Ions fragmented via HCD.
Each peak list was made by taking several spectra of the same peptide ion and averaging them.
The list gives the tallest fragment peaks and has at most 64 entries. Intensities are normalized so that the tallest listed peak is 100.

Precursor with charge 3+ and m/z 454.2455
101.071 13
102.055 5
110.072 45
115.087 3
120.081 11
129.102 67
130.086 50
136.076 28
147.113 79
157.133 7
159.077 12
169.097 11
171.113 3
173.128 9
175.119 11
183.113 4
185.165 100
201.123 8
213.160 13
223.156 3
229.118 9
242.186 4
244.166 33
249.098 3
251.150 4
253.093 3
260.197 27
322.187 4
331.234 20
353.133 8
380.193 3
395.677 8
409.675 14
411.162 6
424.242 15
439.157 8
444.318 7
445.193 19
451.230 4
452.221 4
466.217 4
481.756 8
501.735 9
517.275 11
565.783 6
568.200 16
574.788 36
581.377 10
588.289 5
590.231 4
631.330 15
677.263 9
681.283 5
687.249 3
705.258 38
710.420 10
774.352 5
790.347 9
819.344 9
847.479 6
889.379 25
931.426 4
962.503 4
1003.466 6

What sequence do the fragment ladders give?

In neutral form, the 3+ precursor at m/z 454.2455 has a mass of 1359.715 Da.

y series, read from the C-terminus, beginning at water plus a proton (19.018):
y1 147.113: +128.095 = K
y2 260.197: +113.084 = L/I
y3 331.234: +71.037 = A
y4 444.318: +113.084 = L/I
y5 581.377: +137.059 = H
y6 710.420: +129.043 = E
y7 847.479: +137.059 = H
y8 962.503: +115.024 = D
Step from the last y ion to MH+: 398.22 = residues left unassigned

Partial sequence: <398.22>DHEHLALK. Each L may be isoleucine.

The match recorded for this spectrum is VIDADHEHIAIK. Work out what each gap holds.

- VIDA: calculated 398.217, observed 398.22
Total: 1359.715 Da calculated, 1359.715 Da from the precursor.

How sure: 99%
Ions assigned: E immonium = 102.06; H immonium = 110.07; y1-H2O+ = 129.10; y1-NH3+ = 130.09; y1+ = 147.11; a2+ = 185.17; int. ID-CO = 201.12; b2+ = 213.16; int. HI-CO = 223.16; int. ID = 229.12; y2-H2O+ = 242.19; int. HI = 251.15; int. DH = 253.09; y2+ = 260.20; int. HIA = 322.19; y3+ = 331.23; int. EHI = 380.19; y7++ = 424.24; int. DADH = 439.16; y4+ = 444.32; int. EHIA = 451.23; y8++ = 481.76; y9++ = 517.28; y10-H2O++ = 565.78; y10++ = 574.79; y5+ = 581.38; y11++ = 631.33; y6+ = 710.42; y7+ = 847.48; y8+ = 962.50